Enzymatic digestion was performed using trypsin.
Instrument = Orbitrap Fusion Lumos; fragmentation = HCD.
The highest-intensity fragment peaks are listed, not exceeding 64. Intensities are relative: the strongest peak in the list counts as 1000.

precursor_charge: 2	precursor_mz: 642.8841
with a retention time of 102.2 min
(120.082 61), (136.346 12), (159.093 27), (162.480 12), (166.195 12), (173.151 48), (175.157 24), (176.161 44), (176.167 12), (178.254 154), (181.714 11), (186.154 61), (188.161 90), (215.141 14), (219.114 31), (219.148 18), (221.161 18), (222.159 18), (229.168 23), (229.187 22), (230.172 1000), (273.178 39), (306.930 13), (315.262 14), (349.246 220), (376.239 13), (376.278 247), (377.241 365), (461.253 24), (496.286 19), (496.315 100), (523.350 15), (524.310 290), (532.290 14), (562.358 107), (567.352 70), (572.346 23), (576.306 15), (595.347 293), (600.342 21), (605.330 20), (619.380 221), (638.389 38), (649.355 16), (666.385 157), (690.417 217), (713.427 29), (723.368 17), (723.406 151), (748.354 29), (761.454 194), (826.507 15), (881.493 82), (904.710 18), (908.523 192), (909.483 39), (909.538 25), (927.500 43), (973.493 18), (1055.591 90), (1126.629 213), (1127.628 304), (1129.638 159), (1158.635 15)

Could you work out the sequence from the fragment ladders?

In neutral form, the 2+ precursor at m/z 642.8841 has a mass of 1283.754 Da.

y series from the C-terminal end, starting value H2O + H+ (19.018):
y1 376.278: +357.260 = K(+229.16)
y2 562.358: +186.080 = W
y3 619.380: +57.022 = G
y4 690.417: +71.037 = A
y5 761.454: +71.037 = A
y6 908.523: +147.069 = F
Spacing between the final y ion and MH+: 376.24 = F with the terminal +229.16

Take a proton (1.007) as the start and read the b series from the N-terminus:
b1 377.241: +376.234 = F with the terminal +229.16
b2 524.310: +147.069 = F
b3 595.347: +71.037 = A
b4 666.385: +71.038 = A
b5 723.406: +57.021 = G
b6 909.483: +186.077 = W
From: last b ion; to: whole peptide (MH+ - H2O); difference: 357.27 = K(+229.16)

Matched to (+229.16)-FFAAGWK(+229.16), 1283.743 Da calc.

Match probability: 99%
Peak annotations: {"376.28": "y1", "562.36": "y2", "619.38": "y3", "690.42": "y4", "761.45": "y5", "908.52": "y6", "377.24": "b1", "524.31": "b2", "595.35": "b3", "666.39": "b4", "723.41": "b5", "909.48": "b6", "349.25": "a1", "496.32": "a2", "567.35": "a3", "638.39": "a4", "881.49": "a6", "219.11": "internal FA", "120.08": "F immonium", "159.09": "W immonium", "230.17": "intact tag"}